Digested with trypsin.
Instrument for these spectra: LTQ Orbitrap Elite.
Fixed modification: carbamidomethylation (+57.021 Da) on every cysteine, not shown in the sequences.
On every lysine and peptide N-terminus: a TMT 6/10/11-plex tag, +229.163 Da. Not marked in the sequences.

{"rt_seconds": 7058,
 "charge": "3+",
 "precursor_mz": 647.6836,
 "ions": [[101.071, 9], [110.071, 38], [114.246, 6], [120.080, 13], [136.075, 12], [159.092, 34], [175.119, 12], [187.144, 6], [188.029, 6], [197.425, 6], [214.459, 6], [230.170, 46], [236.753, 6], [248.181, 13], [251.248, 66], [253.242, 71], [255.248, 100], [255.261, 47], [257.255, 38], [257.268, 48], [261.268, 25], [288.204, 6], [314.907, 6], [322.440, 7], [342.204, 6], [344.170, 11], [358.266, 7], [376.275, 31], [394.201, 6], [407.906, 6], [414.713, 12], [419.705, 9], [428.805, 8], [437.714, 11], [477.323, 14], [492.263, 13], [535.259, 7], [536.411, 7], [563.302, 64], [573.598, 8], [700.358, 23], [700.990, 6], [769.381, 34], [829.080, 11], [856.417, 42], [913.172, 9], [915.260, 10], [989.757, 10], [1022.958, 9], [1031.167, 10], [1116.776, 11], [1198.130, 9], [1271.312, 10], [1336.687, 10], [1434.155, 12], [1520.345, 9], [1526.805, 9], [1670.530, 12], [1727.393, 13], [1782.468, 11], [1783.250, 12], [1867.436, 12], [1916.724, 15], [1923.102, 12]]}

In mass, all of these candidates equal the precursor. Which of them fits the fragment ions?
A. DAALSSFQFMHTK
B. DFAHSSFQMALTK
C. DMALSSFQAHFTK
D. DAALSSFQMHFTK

Which one? B, DFAHSSFQMALTK. Matched b and y ion counts: 2 for A, 7 for B, 2 for C and 2 for D.

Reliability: 0.99
Fragment matches:
mz,ion
101.071,imm(Q)
110.071,imm(H)
120.080,imm(F)
230.170,tag ion
358.266,y1-H2O
376.275,y1
394.201,b5^2
437.714,b6^2
477.323,y2
492.263,b2
563.302,b3
700.358,b4
769.381,b5-H2O
856.417,b6-H2O